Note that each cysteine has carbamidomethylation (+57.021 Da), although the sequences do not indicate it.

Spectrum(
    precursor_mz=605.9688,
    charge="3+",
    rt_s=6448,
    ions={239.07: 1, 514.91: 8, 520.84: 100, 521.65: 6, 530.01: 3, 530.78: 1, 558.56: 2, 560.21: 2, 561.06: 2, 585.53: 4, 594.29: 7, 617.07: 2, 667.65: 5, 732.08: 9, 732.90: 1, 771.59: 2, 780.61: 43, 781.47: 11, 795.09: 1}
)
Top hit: (+27.99)-DLPETLNELHLDHNK (0.35)
Precursor neutral mass: 1814.885 Da
Labelled peaks:
520.84  y13+++
780.61  y13++
732.08  y12++
667.65  y11++
558.56  y14+++
617.07  y10++
560.21  y9++
771.59  y13-H2O++

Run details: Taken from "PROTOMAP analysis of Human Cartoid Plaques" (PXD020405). The specimen is from Homo sapiens. Experimental condition: material: carotid atherosclerotic plaque tissue; clinical group: carotid atherosclerosis; method: SDS-PAGE in-gel tryptic digest, label-free LC-MS/MS; fraction: gel band 1. The proteins underwent trypsin digestion. Ion dissociation was performed by CID. Expect fragment mass errors of up to 0.5 m/z.